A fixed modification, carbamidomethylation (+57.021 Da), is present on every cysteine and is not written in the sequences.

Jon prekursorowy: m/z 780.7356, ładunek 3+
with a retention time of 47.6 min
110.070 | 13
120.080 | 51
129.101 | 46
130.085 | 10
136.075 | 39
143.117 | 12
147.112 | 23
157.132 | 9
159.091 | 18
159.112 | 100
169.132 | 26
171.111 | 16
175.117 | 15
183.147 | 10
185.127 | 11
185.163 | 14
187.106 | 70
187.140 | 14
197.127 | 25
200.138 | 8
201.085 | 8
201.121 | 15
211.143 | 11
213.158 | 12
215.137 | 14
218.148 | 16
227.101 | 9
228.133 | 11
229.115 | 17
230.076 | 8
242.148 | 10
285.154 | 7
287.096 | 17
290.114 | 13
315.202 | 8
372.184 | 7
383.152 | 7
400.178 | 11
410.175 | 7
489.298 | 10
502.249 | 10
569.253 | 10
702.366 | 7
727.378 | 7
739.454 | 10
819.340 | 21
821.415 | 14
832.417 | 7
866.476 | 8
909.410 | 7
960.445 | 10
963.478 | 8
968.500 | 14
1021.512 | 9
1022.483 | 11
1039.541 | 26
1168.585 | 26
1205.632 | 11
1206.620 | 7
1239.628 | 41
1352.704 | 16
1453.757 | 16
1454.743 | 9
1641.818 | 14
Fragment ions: 147.112 (y1), 218.148 (y2), 489.298 (y5), 968.500 (y9), 1039.541 (y10), 1168.585 (y11), 1239.628 (y12), 1352.704 (y13), 1453.757 (y14), 727.378 (y14++), 1641.818 (y16), 821.415 (y16++), 963.478 (y19++), 187.106 (b2), 129.101 (y1-H2O), 130.085 (y1-NH3), 200.138 (y2-H2O), 201.121 (y2-NH3), 569.253 (b6-NH3), 159.112 (a2), 143.117 (internal-GI-CO), 157.132 (internal-LA-CO), 171.111 (internal-GI), 185.127 (internal-LA), 185.163 (internal-VI-CO), 197.127 (internal-TL-H2O), 201.085 (internal-AE), 213.158 (internal-VI), 215.137 (internal-TL), 228.133 (internal-GIG), 229.115 (internal-ID), 230.076 (internal-DN), 285.154 (internal-NGI), 287.096 (internal-DNG), 290.114 (internal-GMT), 400.178 (internal-IDNG), 110.070 (imm(H))
Matches:
* SVIDNGIGMTLAEANDHLGTIAK, 99%
Mods: none; Monoisotopic mass: 2339.1791 Da; Precursor error: +2.5 ppm; Cleavages seen: 12 of 22; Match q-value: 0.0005; Observed mass: 2339.185 Da; Residues the ladder does not order: S1-V2, I3-D4, N5-I7, G8-M9, N15-L18, G19-I21

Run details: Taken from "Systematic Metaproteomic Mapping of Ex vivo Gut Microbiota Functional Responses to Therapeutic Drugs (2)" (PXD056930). Ex vivo fecal microbiota cultured with drugs; proteins trypsin-digested; label-free nanoLC-MS/MS on C18 tip column, 1 h gradient, Orbitrap Exploris 480, DDA top-15 HCD. The sample: organism: human gut metagenome; material: feces (ex vivo cultured gut microbiota). The enzyme used for digestion was trypsin. Recorded with HCD fragmentation (instrument: Orbitrap Exploris 480).